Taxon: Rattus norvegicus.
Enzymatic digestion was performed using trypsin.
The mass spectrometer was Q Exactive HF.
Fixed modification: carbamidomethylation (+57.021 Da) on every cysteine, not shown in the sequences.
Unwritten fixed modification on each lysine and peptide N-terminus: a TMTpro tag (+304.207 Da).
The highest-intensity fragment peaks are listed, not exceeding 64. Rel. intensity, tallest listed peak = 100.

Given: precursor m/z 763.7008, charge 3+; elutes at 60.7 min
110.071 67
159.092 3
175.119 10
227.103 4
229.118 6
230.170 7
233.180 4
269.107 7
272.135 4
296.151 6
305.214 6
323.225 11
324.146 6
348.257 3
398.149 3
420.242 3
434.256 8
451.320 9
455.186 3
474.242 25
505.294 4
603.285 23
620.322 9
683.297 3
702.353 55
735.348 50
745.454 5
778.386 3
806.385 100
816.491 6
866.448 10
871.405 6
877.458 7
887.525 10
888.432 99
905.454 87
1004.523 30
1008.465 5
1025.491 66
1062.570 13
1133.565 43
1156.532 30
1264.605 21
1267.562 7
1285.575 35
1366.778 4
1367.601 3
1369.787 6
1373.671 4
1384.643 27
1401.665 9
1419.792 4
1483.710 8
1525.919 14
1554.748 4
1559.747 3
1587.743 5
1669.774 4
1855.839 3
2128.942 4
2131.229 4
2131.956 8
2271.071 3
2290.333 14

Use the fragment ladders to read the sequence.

A neutral mass of 2288.081 Da follows from the precursor at m/z 763.7008 with charge 3+.

We read the y series from the C-terminus, starting from water plus a proton (19.018):
y1 175.119: +156.101 = R
y ion 474.242: +299.123 = an unresolved gap
y ion 603.285: +129.043 = E
y ion 702.353: +99.068 = V
y ion 888.432: +186.079 = W
y ion 1025.491: +137.059 = H
y ion 1156.532: +131.041 = M
y ion 1285.575: +129.043 = E
y ion 1384.643: +99.068 = V
y ion 1483.710: +99.067 = V
y ion 1554.748: +71.038 = A
y ion 1669.774: +115.026 = D
y ion 1855.839: +186.065 = tentatively W, or A + D, or E + G, order unknown
What is left from the last y ion to MH+: 433.25 = E with the terminal +304.21

b series, read from the N-terminus, beginning at a proton (1.007):
b1 434.256: +433.249 = E with the terminal +304.21
b2 505.294: +71.038 = A
b3 620.322: +115.028 = D
b4 735.348: +115.026 = D
b5 806.385: +71.037 = A
b6 905.454: +99.069 = V
b7 1004.523: +99.069 = V
b8 1133.565: +129.042 = E
b9 1264.605: +131.040 = M
b10 1401.665: +137.060 = H
b11 1587.743: +186.078 = W

Reading, N- to C-terminus: EADDAVVEMHWVE{299.123}R (unresolved stretches are given as masses).

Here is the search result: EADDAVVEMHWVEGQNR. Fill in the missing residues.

- GQN: calculated 299.123, observed 299.123
Total: 2288.082 Da calculated, 2288.081 Da from the precursor.

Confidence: 99%
Identified fragments:
110.071: Imm-H
159.092: Imm-W
175.119: y1
229.118: internal-VE
269.107: internal-MH
272.135: y2-NH3
296.151: internal-HW-CO
305.214: whole tag
324.146: internal-HW
398.149: internal-EMH
434.256: b1
455.186: internal-MHW
474.242: y4
505.294: b2
603.285: y5
620.322: b3
702.353: y6
735.348: b4
778.386: a5
806.385: b5
871.405: y7-NH3
877.458: a6
888.432: y7
905.454: b6
1004.523: b7
1008.465: y8-NH3
1025.491: y8
1133.565: b8
1156.532: y9
1264.605: b9
1267.562: y10-H2O
1285.575: y10
1373.671: a10
1384.643: y11
1401.665: b10
1483.710: y12
1554.748: y13
1559.747: a11
1587.743: b11
1669.774: y14
1855.839: y16